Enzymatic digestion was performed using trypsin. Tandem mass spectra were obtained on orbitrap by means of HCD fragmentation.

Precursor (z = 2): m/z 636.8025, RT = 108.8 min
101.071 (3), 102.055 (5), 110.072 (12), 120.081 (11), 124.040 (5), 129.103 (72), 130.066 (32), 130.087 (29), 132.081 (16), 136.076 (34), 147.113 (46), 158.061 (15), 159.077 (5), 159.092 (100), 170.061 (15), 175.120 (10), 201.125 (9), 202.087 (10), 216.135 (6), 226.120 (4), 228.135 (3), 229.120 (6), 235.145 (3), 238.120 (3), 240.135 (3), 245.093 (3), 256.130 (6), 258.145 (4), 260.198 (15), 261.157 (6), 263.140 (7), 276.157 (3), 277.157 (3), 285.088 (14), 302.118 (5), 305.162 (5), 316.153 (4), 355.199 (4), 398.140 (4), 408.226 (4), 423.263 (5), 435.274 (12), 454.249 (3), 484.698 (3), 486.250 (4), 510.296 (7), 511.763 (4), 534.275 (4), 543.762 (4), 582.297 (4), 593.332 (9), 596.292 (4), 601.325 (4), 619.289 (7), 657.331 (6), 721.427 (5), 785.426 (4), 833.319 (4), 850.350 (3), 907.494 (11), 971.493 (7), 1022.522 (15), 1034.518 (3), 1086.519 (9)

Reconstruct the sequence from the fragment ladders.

The precursor ion at m/z 636.8025 carries charge 2+, so its neutral mass is 1271.590 Da.

Stepping through the y ions from the C-terminus, beginning from water plus a proton (19.018):
y1 147.113: +128.095 = K
y2 260.198: +113.085 = L/I
y3 423.263: +163.065 = Y
y4 510.296: +87.033 = S
y5 657.331: +147.035 = M(+15.99)
y6 785.426: +128.095 = K
y? 971.493: +186.067 = possibly W, or A + D, or E + G (order not shown)
y? 1086.519: +115.026 = possibly D
Gap from the last y ion to MH+: 186.08 = W

b ions read from the N-terminal end; the starting point is a proton (1.007):
b2 302.118: +301.111 = possibly D + W (order not shown)
b? 850.350: +548.232 = an unassigned stretch
Beyond the last b ion, up to the whole peptide (MH+, less water): 404.24 = an unassigned stretch

Partial sequence: W[115.026 Da][186.067 Da]KM[Oxidation]SYLK. L = Leu or Ile.

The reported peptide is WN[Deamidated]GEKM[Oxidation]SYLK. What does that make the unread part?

115.026: N[Deamidated], 115.027 by calculation
186.067: GE, 186.064 by calculation
Whole peptide: calculated 1271.586 Da, measured 1271.590.

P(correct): 99%
Peak identities:
147.113	y1
260.198	y2
423.263	y3
510.296	y4
657.331	y5
785.426	y6
971.493	y8
486.250	y8++
1086.519	y9
543.762	y9++
302.118	b2
850.350	b7
129.103	y1-H2O
130.087	y1-NH3
593.332	y5-CH4SO
721.427	y6-CH4SO
907.494	y8-CH4SO
454.249	y8-CH4SO++
1022.522	y9-CH4SO
511.763	y9-CH4SO++
285.088	b2-NH3
833.319	b7-NH3
240.135	int. EK-H2O
258.145	int. EK
277.157	int. YL
398.140	int. M[Oxidation]SY
102.055	immonium E
136.076	immonium Y
159.092	immonium W